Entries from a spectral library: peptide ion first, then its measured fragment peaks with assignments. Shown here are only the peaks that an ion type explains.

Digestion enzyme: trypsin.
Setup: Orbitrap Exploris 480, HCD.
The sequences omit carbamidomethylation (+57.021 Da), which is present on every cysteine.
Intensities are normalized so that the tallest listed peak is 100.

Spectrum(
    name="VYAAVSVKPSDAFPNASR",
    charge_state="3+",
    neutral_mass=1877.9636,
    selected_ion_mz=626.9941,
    moz=[120.081, 136.075, 143.117, 171.113, 175.119, 186.088, 187.108, 207.112, 228.170, 235.108, 235.144, 240.134, 242.149, 258.145, 262.151, 263.139, 272.645, 283.140, 306.145, 329.181, 334.175, 405.213, 544.282, 595.299, 691.354, 762.387, 808.921, 1061.499, 1062.501, 1189.589, 1190.596],
    y=[37, 100, 14, 8, 21, 7, 6, 6, 12, 6, 75, 8, 10, 6, 12, 39, 13, 9, 8, 9, 25, 10, 48, 12, 5, 16, 9, 84, 88, 13, 15],
    ion=["F immonium", "Y immonium", "internal AV-CO", "internal AV", "y1", "internal NA", "internal VS", "internal YA-CO", "internal VK", "internal YA", "a2", "internal AVS-H2O", "internal AAV", "internal AVS", "y2", "b2", "y5 2+", "internal PNA", "internal YAA", "internal AAVS", "b3", "b4", "y5", "y11 2+", "y6", "y7", "y16 2+", "y10", "y10 isotope", "y11", "y11 isotope"]
)
Conf.: 99%

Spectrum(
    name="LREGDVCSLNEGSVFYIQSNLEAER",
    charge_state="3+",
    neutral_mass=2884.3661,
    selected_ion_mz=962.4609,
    moz=[120.081, 133.043, 136.075, 175.119, 228.134, 244.092, 283.144, 301.114, 304.161, 311.138, 375.198, 464.727, 504.240, 571.283, 572.773, 617.324, 637.295, 665.807, 670.352, 700.316, 709.322, 731.367, 749.849, 750.351, 758.855, 818.399, 830.382, 832.392, 899.400, 917.414, 928.444, 929.433, 946.457, 1002.506, 1030.496, 1059.541, 1144.539, 1205.587, 1222.604, 1273.583, 1330.605, 1352.644, 1369.671, 1399.624, 1417.634, 1468.735, 1488.710, 1516.704, 1555.770, 1612.794, 1635.777, 1663.770, 1826.831],
    y=[45, 9, 23, 19, 5, 13, 13, 5, 6, 13, 19, 7, 18, 12, 5, 10, 14, 7, 12, 24, 11, 23, 10, 12, 7, 76, 12, 6, 5, 13, 8, 20, 100, 5, 26, 72, 20, 7, 62, 11, 8, 6, 69, 12, 15, 8, 11, 22, 4, 8, 5, 12, 6],
    ion=["F immonium", "C(cam) immonium", "Y immonium", "y1", "internal LN", "internal NE", "internal FY-CO", "internal NEG", "y2", "internal FY", "y3", "y8-H2O 2+", "y4", "b5", "b10 2+", "y5", "b11 2+", "b12 2+", "b6", "b13-H2O 2+", "b13 2+", "y6", "b14-H2O 2+", "b14-H2O 2+ isotope", "b14 2+", "y7", "b7", "b15 2+", "b8-H2O", "b8", "y16 2+", "y8-NH3", "y8", "a9", "b9", "y9", "b10", "y10-NH3", "y10", "b11", "b12", "y11-NH3", "y11", "b13-H2O", "b13", "y12", "a14", "b14", "y13", "y14", "a15", "b15", "b16"]
)
Conf.: 99%

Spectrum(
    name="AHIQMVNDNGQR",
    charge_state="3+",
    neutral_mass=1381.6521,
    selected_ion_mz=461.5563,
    moz=[110.071, 112.087, 158.092, 175.118, 186.087, 209.103, 230.077, 242.149, 286.150, 322.187, 360.198, 450.245, 457.213, 474.241, 572.240, 581.285, 589.270, 680.353, 686.284, 703.310, 785.350, 802.380],
    y=[20, 7, 5, 65, 8, 48, 7, 7, 5, 34, 34, 100, 11, 48, 6, 59, 29, 9, 34, 69, 6, 5],
    ion=["H immonium", "R-NH3 immonium", "y1-NH3", "y1", "internal GQ", "b2", "internal ND", "internal IQ", "y2-NH3", "b3", "y3", "b4", "y4-NH3", "y4", "y5-NH3", "b5", "y5", "b6", "y6-NH3", "y6", "y7-NH3", "y7"]
)
Conf.: 99%